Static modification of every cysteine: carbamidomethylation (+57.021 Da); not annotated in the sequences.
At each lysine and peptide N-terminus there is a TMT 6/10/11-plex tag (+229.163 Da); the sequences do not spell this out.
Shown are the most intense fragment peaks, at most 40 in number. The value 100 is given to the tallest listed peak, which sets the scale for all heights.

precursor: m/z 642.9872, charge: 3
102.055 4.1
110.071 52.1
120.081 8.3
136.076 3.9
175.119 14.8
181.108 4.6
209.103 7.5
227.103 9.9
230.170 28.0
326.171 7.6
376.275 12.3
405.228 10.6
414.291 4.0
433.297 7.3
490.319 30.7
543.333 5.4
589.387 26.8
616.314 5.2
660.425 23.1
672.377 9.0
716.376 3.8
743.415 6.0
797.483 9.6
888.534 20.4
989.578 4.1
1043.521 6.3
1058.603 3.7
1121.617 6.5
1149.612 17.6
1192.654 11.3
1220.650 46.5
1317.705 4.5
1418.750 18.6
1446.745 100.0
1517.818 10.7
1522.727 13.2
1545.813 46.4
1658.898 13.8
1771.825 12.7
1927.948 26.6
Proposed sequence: GAEEMETVIPVDVMR, carrying a sodium ion in place of a proton (+21.982 Da) at an undetermined site (less likely, 30%)
Neutral mass: 1925.940 Da
Ion assignments: 175.12 = y1, 405.23 = y3, 716.38 = y6, 616.31 = b4, 1522.73 = b12, 102.06 = E immonium, 230.17 = intact tag

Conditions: Species of origin: Homo sapiens. Recorded for this sample: material: esophageal biopsy; multiplexed: Barrett's esophagus, paired adjacent normal and non-Barrett's control biopsies. Enzyme: trypsin. MS used: Q Exactive HF-X. The peak lists were processed by MaxQuant, which moves fragments of known charge to their 1+ m/z.